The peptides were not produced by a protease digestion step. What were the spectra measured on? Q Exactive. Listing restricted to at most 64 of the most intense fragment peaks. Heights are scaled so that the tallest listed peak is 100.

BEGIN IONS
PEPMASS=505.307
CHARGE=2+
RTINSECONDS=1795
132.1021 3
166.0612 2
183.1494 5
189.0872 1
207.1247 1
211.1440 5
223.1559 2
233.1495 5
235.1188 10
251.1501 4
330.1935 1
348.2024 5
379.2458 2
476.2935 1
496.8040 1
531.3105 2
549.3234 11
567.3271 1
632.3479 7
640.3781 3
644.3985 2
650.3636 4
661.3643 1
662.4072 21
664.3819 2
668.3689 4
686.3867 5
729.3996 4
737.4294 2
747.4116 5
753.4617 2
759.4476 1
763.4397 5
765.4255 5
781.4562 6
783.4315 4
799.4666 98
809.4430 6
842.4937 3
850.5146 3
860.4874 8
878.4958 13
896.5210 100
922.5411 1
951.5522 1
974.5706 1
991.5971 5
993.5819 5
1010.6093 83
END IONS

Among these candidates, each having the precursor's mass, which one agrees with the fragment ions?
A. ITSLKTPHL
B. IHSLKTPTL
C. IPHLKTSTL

Choice C, IPHLKTSTL.

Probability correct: 85%
Other contenders: IPHISTKTI (15%)
Ions assigned (best match): {"132.1021": "y1", "183.1494": "a2", "189.0872": "TS internal", "207.1247": "PH-CO internal", "211.1440": "b2", "223.1559": "HL-CO internal", "233.1495": "y2", "235.1188": "PH internal", "251.1501": "HL internal", "330.1935": "b3-H2O", "348.2024": "b3", "379.2458": "HLK internal", "531.3105": "y5-H2O", "549.3234": "y5", "644.3985": "y6-H2O", "662.4072": "y6", "664.3819": "PHLKTS internal", "759.4476": "b7-H2O", "781.4562": "y7-H2O", "799.4666": "y7", "896.5210": "y8"}